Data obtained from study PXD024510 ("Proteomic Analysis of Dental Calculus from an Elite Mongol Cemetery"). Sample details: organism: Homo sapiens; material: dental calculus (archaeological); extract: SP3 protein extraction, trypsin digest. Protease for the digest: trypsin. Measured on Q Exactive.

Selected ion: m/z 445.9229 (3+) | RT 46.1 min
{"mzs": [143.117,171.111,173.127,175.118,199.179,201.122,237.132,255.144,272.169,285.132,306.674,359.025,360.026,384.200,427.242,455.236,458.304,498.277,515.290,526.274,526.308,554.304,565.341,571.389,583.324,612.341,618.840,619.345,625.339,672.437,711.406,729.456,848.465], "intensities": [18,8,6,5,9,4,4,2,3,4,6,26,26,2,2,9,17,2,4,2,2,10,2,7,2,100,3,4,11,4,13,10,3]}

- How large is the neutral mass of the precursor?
  1334.747 Da. Working: subtract the proton mass 1.00728 from the m/z, then multiply by 3.

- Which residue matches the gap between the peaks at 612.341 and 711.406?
  The match is valine (V): gap 99.065, residue mass 99.068.

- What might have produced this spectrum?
  VAGLFHVPGSVPR [near certain]

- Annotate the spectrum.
  175.12 → y1
272.17 → y2
515.29 → y5
612.34 → y6
306.67 → y6²⁺
711.41 → y7
848.47 → y8
498.28 → y9²⁺
583.32 → y11²⁺
618.84 → y12²⁺
171.11 → b2
625.34 → b6
255.14 → y2-NH3
143.12 → a2
237.13 → int. HV
285.13 → int. FH
384.20 → int. FHV
455.24 → int. GLFH
619.35 → y12²⁺ iso1

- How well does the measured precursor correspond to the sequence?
  The error is +0.7 ppm, given a calculated m/z of 445.9226.